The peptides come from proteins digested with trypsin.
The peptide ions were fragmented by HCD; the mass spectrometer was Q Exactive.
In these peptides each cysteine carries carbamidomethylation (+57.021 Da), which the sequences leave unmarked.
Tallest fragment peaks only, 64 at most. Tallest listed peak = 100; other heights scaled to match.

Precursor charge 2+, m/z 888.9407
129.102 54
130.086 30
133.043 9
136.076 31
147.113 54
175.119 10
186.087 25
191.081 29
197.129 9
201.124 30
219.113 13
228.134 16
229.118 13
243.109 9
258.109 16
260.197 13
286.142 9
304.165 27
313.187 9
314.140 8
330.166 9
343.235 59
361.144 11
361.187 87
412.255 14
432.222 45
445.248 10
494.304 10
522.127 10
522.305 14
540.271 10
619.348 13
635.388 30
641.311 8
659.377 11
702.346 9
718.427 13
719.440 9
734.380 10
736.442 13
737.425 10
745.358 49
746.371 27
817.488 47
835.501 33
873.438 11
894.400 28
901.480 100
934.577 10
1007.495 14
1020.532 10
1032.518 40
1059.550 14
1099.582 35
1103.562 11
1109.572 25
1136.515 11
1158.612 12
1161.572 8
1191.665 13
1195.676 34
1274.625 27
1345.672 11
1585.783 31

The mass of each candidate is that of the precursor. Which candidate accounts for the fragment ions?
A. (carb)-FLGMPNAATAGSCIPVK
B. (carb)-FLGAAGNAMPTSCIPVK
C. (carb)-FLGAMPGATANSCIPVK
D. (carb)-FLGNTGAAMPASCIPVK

It's B: (carb)-FLGAAGNAMPTSCIPVK.

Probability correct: 90%
What each peak is:
901.480: y8
361.187: b3
343.235: y3
129.102: y1-H2O
147.113: y1
745.358: b8
432.222: b4
1032.518: y9
130.086: y1-NH3
191.081: b1
304.165: b2
1274.625: y12
186.087: int NA
1103.562: y10
1345.672: y13
197.129: int PV
243.109: int AGN
313.187: int LGAA
133.043: imm. C(cam)
286.142: int PTS